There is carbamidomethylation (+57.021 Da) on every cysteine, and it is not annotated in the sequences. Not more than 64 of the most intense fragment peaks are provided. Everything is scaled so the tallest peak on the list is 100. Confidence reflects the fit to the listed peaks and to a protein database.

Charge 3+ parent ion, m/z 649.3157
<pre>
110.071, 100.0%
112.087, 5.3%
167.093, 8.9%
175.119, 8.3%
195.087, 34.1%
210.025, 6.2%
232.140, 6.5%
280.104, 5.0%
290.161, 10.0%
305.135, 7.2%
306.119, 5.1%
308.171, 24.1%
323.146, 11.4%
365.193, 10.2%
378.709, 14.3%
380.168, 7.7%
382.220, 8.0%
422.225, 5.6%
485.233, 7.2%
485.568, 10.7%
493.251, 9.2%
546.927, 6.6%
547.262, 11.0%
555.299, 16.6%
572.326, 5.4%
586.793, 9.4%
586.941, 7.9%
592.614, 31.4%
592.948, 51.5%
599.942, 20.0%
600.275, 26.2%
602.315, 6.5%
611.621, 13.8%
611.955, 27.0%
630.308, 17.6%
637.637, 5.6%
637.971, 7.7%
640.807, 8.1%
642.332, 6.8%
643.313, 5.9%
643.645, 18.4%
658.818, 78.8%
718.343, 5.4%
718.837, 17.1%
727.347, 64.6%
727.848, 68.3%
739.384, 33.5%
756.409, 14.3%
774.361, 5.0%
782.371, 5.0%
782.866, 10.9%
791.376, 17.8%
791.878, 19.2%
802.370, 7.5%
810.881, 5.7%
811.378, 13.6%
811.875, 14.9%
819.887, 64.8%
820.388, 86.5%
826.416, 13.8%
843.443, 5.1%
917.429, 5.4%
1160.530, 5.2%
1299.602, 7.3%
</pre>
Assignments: 175.119: y1 +R | 232.140: y2 +G | 572.326: y5 +PSR | 756.409: y7 +PS | 378.709: y7 2+ | 843.443: y8 +S | 422.225: y8 2+ | 586.793: y12 2+ | 658.818: y14 2+ +GS | 727.347: y15 2+ +H | 791.376: y16 2+ +Q | 819.887: y17 2+ +G | 546.927: y17 3+ | 592.614: y18 3+ +H | 611.621: y19 3+ +G | 308.171: b3 +LGH | 365.193: b4 +G | 493.251: b5 +Q | 630.308: b6 +H | 774.361: b8 +GS | 555.299: y5-NH3 | 642.332: y6-NH3 | 739.384: y7-NH3 | 826.416: y8-NH3 | 1299.602: y14-NH3 | 718.343: y15-H2O 2+ | 718.837: y15-NH3 2+ | 782.371: y16-H2O 2+ | 782.866: y16-NH3 2+ | 810.881: y17-H2O 2+ | 811.378: y17-NH3 2+ | 290.161: b3-H2O | 602.315: a6 | 643.313: parent-H2O 3+ | 643.645: parent-NH3 3+ | 167.093: internal GH-CO | 195.087: internal GH | 323.146: internal HGQ | 380.168: internal GHGQ | 110.071: imm(H) | 112.087: imm(R-NH3) | 547.262: y17 3+ M+1 | 592.948: y18 3+ M+1 | 611.955: y19 3+ M+1 | 727.848: y15 2+ M+1 | 791.878: y16 2+ M+1 | 811.875: y17-NH3 2+ M+1 | 820.388: y17 2+ M+1
Candidates:
- LGHGQHGSGSGQSPSPSRGR (confidence 99%)
Modified residues: none; Molecular formula: C77H124N32O28; Calculated monoisotopic mass: 1944.9263 Da; Precursor mass error: -0.5 ppm; Cleavages seen: 12 of 19; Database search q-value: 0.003; Protein: Hornerin (HRNR, Q86YZ3); Stretches of unproven order: G7-S8, G9-Q12, P14-S15, P16-R18

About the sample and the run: Species in the dataset: Acyrthosiphon pisum and Mus musculus. Experimental condition: material: tissue membrane protein fraction (pooled TMT mix of six tissues); tmt channels: kidney, heart, brain, liver, brown adipose tissue, white adipose tissue (2 replicates each), tissue mixture; extract: SDC-ACE enriched de-palmitoylated peptides; method: TMTpro labelling, high pH RP fractionation, Orbitrap Exploris 480, HCD; fraction: high pH fraction 01. The protease here was trypsin. Which fragmentation method? HCD.